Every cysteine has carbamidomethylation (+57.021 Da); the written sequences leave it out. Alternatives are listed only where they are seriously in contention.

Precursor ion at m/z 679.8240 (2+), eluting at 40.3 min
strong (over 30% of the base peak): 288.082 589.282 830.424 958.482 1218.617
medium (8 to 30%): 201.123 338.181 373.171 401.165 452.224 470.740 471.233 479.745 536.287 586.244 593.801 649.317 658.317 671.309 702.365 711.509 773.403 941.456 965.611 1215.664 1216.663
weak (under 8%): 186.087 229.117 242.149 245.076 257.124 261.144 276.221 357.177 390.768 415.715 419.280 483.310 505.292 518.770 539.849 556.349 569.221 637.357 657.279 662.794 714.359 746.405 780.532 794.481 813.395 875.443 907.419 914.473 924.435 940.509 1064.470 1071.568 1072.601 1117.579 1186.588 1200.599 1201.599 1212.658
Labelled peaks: 186.087 internal QG | 201.123 internal DI-28 | 229.117 internal DI | 242.149 internal IQ | 257.124 internal QGA | 288.082 b2 | 338.181 y2 | 357.177 internal DIQ | 373.171 a3 | 401.165 b3 | 415.715 y7^2+ | 452.224 y3 | 471.233 y8-17^2+ | 479.745 y8^2+ | 536.287 y9^2+ | 569.221 b5-17 | 586.244 b5 | 589.282 y4 | 593.801 y10^2+ | 657.279 b6 | 671.309 precursor-17^2+ | 702.365 y5 | 773.403 y6 | 813.395 y7-17 | 830.424 y7 | 907.419 b8 | 941.456 y8-17 | 958.482 y8 | 1071.568 y9 | 1186.588 y10
Leading candidate: [+43.0058]-EDIQGALHNYR (99%)
PTMs: carbamylation on the N-terminus | Formula: C57H87N19O20 | Monoisotopic mass: 1357.6375 Da | Error: -3.0 ppm | Backbone bonds with an ion: 9 of 10 | Protein match: Epidermal growth factor receptor kinase substrate 8-like protein 1 (EPS8L1, Q8TE68) | Location: 149-159 | Species: Homo sapiens | Residues the ladder does not order: Y10-R11

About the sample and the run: Sample origin: Homo sapiens. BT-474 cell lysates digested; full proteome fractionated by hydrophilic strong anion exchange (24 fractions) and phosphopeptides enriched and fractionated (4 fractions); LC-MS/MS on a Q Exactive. The sample: strain: BT-474; material: cultured breast cancer cells; extract: full proteome, hydrophilic strong anion exchange fractionation; fraction: 14. The proteins underwent trypsin digestion. Fragment ions were generated by HCD.